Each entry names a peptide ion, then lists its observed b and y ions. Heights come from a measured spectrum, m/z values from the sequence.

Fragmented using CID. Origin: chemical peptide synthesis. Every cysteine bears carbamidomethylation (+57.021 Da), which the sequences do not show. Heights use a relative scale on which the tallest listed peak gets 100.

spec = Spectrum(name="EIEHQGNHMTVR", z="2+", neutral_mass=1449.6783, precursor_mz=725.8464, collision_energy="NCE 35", masses=[274.187, 375.235, 407.703, 471.732, 506.276, 509.235, 538.733, 540.262, 589.256, 604.783, 637.294, 638.791, 643.334, 661.325, 694.315, 757.377, 808.358, 814.399, 942.457, 945.417, 1076.458, 1079.516, 1177.505, 1208.559, 1276.574], heights=[4, 16, 1, 3, 17, 11, 1, 86, 1, 32, 28, 7, 20, 23, 20, 8, 9, 100, 57, 12, 10, 10, 3, 6, 10], label=["y2", "y3", "y7^2", "y8^2", "y4", "b4", "b9^2", "y9^2", "b10^2", "y10^2", "b5", "b11^2", "y5", "y11^2", "b6", "y6", "b7", "y7", "y8", "b8", "b9", "y9", "b10", "y10", "b11"])

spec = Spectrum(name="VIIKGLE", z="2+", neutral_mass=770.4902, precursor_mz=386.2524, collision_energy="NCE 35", masses=[148.060, 213.160, 318.166, 326.244, 446.261, 559.345, 624.444, 672.429], heights=[2, 33, 1, 2, 4, 100, 5, 4], label=["y1", "b2", "y3", "b3", "y4", "y5", "b6", "y6"])

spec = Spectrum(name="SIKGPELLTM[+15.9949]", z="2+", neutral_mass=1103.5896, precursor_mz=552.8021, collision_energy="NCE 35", masses=[166.053, 201.123, 267.101, 329.218, 363.213, 380.185, 386.240, 419.755, 452.744, 470.279, 493.269, 509.286, 612.335, 622.312, 719.364, 725.419, 776.386, 838.503, 904.481, 939.551], heights=[15, 15, 82, 8, 2, 44, 7, 3, 13, 8, 20, 5, 21, 2, 10, 66, 64, 100, 74, 44], label=["y1", "b2", "y2", "b3", "b7^2", "y3", "b4", "b8^2", "y8^2", "b9^2", "y4", "y9^2", "b6", "y5", "y6", "b7", "y7", "b8", "y8", "b9"])

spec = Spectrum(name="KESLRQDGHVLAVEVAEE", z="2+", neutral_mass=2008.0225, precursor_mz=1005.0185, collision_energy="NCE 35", masses=[447.209, 526.268, 576.251, 576.798, 614.362, 632.344, 667.862, 675.320, 698.341, 717.397, 742.421, 746.357, 776.392, 781.918, 831.452, 832.934, 857.448, 859.441, 866.971, 876.450, 914.469, 931.492, 940.971, 958.509, 1051.528, 1095.568, 1150.596, 1152.589, 1263.680, 1267.616, 1334.718, 1433.786, 1562.828, 1751.892], heights=[3, 2, 8, 3, 3, 6, 18, 4, 1, 25, 4, 5, 2, 58, 66, 2, 59, 7, 60, 17, 6, 100, 20, 2, 12, 2, 31, 19, 31, 1, 20, 28, 3, 2], label=["y4", "b9^2", "y5", "y11^2", "b5", "b11^2", "b12^2", "y6", "y13^2", "b13^2", "b6", "y7", "y14^2", "b14^2", "b15^2", "y15^2", "b7", "y8", "b16^2", "y16^2", "b8", "b17^2", "y17^2", "y9", "b9", "y10", "b10", "y11", "b11", "y12", "b12", "b13", "b14", "y16"])

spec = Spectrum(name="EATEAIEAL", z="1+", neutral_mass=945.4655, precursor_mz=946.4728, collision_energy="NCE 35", masses=[302.135, 445.266, 502.214, 615.298, 744.341, 815.378, 817.430], heights=[2, 2, 6, 31, 34, 100, 2], label=["b3", "y4", "b5", "b6", "b7", "b8", "y8"])

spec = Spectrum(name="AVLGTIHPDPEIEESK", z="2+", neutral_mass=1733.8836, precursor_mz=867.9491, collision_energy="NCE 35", masses=[363.187, 442.266, 473.722, 492.230, 522.248, 555.350, 590.778, 605.314, 647.320, 692.409, 697.844, 726.354, 734.357, 782.896, 789.462, 831.409, 832.430, 904.489, 946.436, 1043.489, 1130.584, 1180.548, 1243.668, 1293.632, 1372.711, 1394.680, 1451.701, 1501.753, 1564.785, 1588.785], heights=[2, 3, 3, 7, 3, 4, 5, 8, 3, 43, 2, 12, 3, 23, 1, 87, 24, 50, 8, 100, 9, 51, 11, 8, 8, 2, 4, 15, 1, 3], label=["y3", "b5", "y8^2", "y4", "y9^2", "b6", "y10^2", "y5", "y11^2", "b7", "y12^2", "y13^2", "y6", "y14^2", "b8", "y7", "y15^2", "b9", "y8", "y9", "b11", "y10", "b12", "y11", "b13", "y12", "y13", "b14", "y14", "b15"])

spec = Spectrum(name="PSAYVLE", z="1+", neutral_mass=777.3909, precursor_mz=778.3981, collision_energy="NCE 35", masses=[256.129, 261.145, 360.213, 419.193, 518.261, 523.276, 594.313, 631.345], heights=[7, 3, 2, 32, 82, 4, 2, 100], label=["b3", "y2", "y3", "b4", "b5", "y4", "y5", "b6"])

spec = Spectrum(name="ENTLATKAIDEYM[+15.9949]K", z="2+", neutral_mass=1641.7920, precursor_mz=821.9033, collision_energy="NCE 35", masses=[294.148, 379.706, 415.224, 457.212, 458.225, 471.766, 507.252, 529.262, 557.776, 586.254, 593.295, 593.801, 649.837, 675.333, 700.361, 701.281, 748.851, 757.382, 758.404, 814.365, 829.441, 885.402, 942.525, 1013.497, 1057.552, 1114.545, 1186.595, 1349.658, 1496.694], heights=[9, 1, 14, 26, 3, 2, 1, 3, 3, 62, 2, 1, 1, 6, 3, 100, 4, 22, 24, 26, 3, 90, 30, 1, 33, 1, 12, 7, 10], label=["y2", "b7^2", "b8^2", "y3", "b4", "b9^2", "y8^2", "b5", "y9^2", "y4", "y10^2", "b11^2", "y11^2", "b12^2", "y12^2", "y5", "b13^2", "y13^2", "b7", "y6", "b8", "y7", "b9", "y8", "b10", "y9", "b11", "b12", "b13"])

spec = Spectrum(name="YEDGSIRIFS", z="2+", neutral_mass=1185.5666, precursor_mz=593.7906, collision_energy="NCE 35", masses=[253.118, 293.113, 361.713, 366.202, 390.224, 408.140, 411.193, 447.738, 465.162, 467.735, 512.259, 522.303, 541.269, 552.194, 635.388, 665.278, 722.420, 779.441, 821.379, 894.468, 934.463, 1023.511, 1081.531], heights=[11, 37, 2, 9, 1, 19, 2, 2, 6, 5, 9, 23, 99, 5, 19, 5, 6, 19, 18, 100, 32, 2, 3], label=["y2", "b2", "y6^2", "y3", "y7^2", "b3", "b7^2", "y8^2", "b4", "b8^2", "y9^2", "y4", "b9^2", "b5", "y5", "b6", "y6", "y7", "b7", "y8", "b8", "y9", "b9"])

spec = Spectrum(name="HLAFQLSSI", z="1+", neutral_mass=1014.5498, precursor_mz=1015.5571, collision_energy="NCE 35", masses=[322.187, 419.250, 469.256, 547.309, 597.314, 694.377, 710.398, 765.414, 797.430, 878.498, 884.462], heights=[3, 1, 11, 8, 41, 8, 100, 5, 54, 4, 55], label=["b3", "y4", "b4", "y5", "b5", "y6", "b6", "y7", "b7", "y8", "b8"])